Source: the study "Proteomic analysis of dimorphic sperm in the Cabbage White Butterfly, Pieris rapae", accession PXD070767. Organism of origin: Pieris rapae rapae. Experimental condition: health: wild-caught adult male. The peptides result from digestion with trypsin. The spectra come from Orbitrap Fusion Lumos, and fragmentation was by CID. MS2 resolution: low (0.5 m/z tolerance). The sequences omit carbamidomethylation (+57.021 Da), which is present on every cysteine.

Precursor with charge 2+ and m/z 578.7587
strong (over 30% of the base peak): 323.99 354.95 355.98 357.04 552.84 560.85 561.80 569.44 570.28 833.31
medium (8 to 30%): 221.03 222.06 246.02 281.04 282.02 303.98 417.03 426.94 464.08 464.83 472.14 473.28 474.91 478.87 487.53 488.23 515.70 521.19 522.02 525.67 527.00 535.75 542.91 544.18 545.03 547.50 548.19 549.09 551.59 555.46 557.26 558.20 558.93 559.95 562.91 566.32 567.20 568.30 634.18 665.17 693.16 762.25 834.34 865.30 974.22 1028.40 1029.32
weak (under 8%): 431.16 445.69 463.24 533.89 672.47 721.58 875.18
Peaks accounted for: 464.08 y4 | 634.18 y6 | 762.25 y7 | 833.31 y8 | 323.99 b2 | 693.16 b6 | 569.44 prec-H2O++ | 834.34 y8 isotope
Assignment: YCAQGIMEGK
Reliability: strong, 90%
Competing matches: none
Modifications: only the fixed ones | Calculated mass: 1155.5053 Da | Precursor error: -2.1 ppm | Cleavages seen: 4 of 9 | Measured neutral mass: 1155.503 Da | Residues whose order the peaks leave open: Y1-C2, G5-I6, M7-K10